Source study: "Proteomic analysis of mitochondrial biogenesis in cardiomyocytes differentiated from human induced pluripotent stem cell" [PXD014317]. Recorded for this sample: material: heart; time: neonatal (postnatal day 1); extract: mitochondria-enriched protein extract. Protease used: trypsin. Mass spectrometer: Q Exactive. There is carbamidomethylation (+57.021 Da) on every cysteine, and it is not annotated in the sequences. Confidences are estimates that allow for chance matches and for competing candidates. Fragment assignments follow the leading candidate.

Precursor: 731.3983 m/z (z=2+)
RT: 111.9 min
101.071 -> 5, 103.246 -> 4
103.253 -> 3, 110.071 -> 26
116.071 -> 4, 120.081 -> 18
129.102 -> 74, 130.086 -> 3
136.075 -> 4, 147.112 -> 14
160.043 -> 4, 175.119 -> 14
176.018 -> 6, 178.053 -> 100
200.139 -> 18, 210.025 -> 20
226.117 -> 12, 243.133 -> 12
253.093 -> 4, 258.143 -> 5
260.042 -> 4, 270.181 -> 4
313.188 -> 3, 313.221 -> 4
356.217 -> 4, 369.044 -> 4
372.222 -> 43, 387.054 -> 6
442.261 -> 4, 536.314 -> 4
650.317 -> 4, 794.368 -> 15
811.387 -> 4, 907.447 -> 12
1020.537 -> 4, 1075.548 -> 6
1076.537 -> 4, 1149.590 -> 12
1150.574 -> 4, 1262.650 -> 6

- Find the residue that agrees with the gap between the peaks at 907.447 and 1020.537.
  Here the gap is 113.090, a match for leucine or isoleucine (L/I) with its residue mass of 113.084.

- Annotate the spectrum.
  - 101.07: Imm-Q
- 129.10: y(1)-H2O
- 130.09: y(1)-NH3
- 136.08: Imm-Y
- 147.11: y(1)
- 200.14: b(2)
- 258.14: y(2)-NH3
- 313.22: b(3)
- 356.22: int IEL
- 372.22: y(3)
- 442.26: b(4)
- 650.32: y(5)
- 794.37: y(7)
- 907.45: y(8)
- 1020.54: y(9)
- 1149.59: y(10)
- 1262.65: y(11)

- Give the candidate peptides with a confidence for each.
  AKIELLGSYDPQK (confident)

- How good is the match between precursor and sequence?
  Error -3.7 ppm vs. calculated m/z 731.4010.

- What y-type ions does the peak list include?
  y1, y3, y5, y7, y8, y9, y10 and y11.